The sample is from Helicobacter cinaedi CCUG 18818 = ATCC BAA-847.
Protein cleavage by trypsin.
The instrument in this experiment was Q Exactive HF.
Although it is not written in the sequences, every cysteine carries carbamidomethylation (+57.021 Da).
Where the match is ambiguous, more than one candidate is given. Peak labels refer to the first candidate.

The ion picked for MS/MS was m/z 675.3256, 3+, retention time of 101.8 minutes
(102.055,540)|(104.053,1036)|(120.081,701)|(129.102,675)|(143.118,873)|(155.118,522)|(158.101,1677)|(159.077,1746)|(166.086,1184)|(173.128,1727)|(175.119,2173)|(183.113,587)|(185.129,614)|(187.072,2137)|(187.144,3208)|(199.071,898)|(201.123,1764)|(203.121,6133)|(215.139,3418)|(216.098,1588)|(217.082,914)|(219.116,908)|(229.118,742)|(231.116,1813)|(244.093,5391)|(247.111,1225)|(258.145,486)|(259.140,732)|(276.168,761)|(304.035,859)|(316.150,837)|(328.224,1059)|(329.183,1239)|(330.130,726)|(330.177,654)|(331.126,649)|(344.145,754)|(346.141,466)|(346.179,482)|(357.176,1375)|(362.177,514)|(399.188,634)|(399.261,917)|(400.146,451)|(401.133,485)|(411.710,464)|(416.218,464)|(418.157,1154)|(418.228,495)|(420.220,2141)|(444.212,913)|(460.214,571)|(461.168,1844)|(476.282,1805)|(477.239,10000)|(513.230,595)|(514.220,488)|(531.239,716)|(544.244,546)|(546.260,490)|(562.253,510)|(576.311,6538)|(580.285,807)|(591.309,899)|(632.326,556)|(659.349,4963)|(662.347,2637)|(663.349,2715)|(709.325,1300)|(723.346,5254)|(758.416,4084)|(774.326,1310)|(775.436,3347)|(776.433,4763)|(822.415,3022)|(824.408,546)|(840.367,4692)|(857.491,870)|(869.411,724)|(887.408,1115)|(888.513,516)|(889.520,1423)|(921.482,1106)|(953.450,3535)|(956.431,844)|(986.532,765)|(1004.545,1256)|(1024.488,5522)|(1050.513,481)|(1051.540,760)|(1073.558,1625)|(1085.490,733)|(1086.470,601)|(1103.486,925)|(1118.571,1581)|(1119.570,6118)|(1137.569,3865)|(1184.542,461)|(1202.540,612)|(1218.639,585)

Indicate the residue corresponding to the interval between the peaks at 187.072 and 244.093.
The distance between the peaks is 57.021, which fits the residue mass of glycine (G), 57.021.

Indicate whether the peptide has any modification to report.
Yes, the peptide has oxidation on M14.

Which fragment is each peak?
175.119 = y1 | 276.168 = y2 | 420.220 = y4 | 477.239 = y5 | 576.311 = y6 | 723.346 = y7 | 362.177 = y7^2+ | 822.415 = y8 | 411.710 = y8^2+ | 921.482 = y9 | 187.072 = b2 | 244.093 = b3 | 357.176 = b4 | 444.212 = b5 | 774.326 = b8 | 887.408 = b9 | 1103.486 = b11 | 259.140 = y2-NH3 | 460.214 = y5-NH3 | 659.349 = y7-CH4SO | 330.177 = y7-CH4SO^2+ | 758.416 = y8-CH4SO | 986.532 = y10-CH4SO | 1073.558 = y11-CH4SO | 956.431 = b10-H2O | 1184.542 = b12-H2O | 159.077 = a2 | 216.098 = a3 | 329.183 = a4 | 258.145 = internal GLS | 316.150 = internal SDI | 331.126 = internal QSD | 346.179 = internal VVM(ox) | 418.157 = internal SQSD | 102.055 = imm. E | 104.053 = imm. M

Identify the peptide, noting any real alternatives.
DAGLSQSDISEVVM(ox)VGGSTR (confident)